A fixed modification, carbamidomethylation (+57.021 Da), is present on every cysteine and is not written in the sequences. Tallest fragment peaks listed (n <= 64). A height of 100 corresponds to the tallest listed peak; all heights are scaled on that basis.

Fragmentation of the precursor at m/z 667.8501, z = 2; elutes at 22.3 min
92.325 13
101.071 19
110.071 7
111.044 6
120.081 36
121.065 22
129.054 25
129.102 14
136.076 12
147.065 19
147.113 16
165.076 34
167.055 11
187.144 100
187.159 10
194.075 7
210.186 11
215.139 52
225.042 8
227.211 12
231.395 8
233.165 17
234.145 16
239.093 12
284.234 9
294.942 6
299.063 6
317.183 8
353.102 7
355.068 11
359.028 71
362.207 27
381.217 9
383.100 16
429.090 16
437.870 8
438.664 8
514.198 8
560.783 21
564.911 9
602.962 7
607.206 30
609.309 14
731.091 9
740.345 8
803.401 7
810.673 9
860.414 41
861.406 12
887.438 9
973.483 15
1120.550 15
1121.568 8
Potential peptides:
1) TIFIGHGPMFSK | very high
Modifications: none | Formula: C63H95N15O15S | Mass error: +0.3 ppm | Share of listed intensity explained: 43% | Backbone bonds with an ion: 8 of 11 | Stretches of unproven order: T1-I2, H6-G7, P8-M9
Fragment assignments:
m/z 110.071: immonium H
m/z 120.081: immonium F
m/z 129.102: y1-H2O
m/z 147.113: y1
m/z 187.144: a2
m/z 215.139: b2
m/z 234.145: y2
m/z 362.207: b3
m/z 381.217: y3
m/z 560.783: y10 2+
m/z 609.309: y5
m/z 803.401: y7
m/z 860.414: y8
m/z 973.483: y9
m/z 1120.550: y10

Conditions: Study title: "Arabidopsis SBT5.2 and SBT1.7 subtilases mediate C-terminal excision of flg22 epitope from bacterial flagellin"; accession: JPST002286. Sample details: organism: Arabidopsis thaliana; strain: Columbia; material: native 2D gel piece of submerged culture medium; genotype: wild type; medium: B5 liquid medium with 1% sucrose; extract: in-gel Lys-C/trypsin digest. The enzyme used for digestion was trypsin. Mass spectrometer: Q Exactive. Fragmentation method: HCD.